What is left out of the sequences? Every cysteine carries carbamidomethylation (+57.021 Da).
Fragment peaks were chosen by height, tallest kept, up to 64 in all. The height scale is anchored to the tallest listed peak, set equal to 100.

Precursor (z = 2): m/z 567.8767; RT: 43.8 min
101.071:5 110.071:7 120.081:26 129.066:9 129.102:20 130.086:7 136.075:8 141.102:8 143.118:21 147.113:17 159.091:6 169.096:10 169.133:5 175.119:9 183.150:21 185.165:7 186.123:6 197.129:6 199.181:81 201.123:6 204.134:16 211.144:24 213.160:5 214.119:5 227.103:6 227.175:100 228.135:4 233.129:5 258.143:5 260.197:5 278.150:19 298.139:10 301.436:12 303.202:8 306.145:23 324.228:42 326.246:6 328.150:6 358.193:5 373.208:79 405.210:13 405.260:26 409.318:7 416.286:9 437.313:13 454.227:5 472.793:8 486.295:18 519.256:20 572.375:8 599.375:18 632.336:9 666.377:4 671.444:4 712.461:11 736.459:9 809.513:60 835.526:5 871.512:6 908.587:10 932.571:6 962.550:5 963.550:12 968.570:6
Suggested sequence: LLVPLLLPEK - 0.99
Formula: C56H99N11O13 | Precursor mass error: -3.1 ppm | Explained intensity: 61% | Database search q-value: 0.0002 | Taxon: Equus caballus | Residues whose order the peaks leave open: P8-E9
Fragment assignments:
y(1)-H2O	129.102
y(1)-NH3	130.086
y(1)	147.113
int VP-CO	169.133
int PL-CO	183.150
int LV-CO	185.165
int VP	197.129
a(2)	199.181
int PL	211.144
int LV	213.160
int PE	227.103
b(2)	227.175
y(2)-H2O	258.143
int PLL	324.228
b(3)	326.246
y(3)	373.208
y(7)(2+)	405.260
int PLLL	437.313
y(4)	486.295
y(5)	599.375
y(6)	712.461
y(7)	809.513
y(8)	908.587

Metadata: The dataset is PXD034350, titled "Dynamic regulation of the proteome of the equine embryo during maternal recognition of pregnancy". This sample is of Equus caballus origin. Sample conditions: material: embryo (conceptus). Protein cleavage by trypsin. Recorded with HCD fragmentation (instrument: Q Exactive HF).